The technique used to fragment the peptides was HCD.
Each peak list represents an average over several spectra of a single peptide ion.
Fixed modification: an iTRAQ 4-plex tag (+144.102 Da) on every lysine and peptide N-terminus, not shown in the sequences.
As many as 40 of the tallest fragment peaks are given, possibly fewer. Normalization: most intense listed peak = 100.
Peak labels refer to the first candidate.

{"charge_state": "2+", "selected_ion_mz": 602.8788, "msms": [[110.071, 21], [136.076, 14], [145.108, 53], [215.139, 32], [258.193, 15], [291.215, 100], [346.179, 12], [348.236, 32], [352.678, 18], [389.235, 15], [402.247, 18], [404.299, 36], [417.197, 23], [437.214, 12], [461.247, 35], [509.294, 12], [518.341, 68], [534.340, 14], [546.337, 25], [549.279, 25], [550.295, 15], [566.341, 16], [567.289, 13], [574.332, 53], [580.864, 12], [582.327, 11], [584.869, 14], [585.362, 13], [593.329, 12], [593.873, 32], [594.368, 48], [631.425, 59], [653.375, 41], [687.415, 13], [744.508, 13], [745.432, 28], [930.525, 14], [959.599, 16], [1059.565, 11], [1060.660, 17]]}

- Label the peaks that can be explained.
  291.215 y_1
404.299 y_2
518.341 y_3
631.425 y_4
744.508 y_5
959.599 y_7
461.247 b_3
574.332 b_4
687.415 b_5
546.337 a_4
593.873 parent-H2O++
594.368 parent-NH3++
145.108 whole tag

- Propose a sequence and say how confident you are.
  - TTNLINLK - 0.99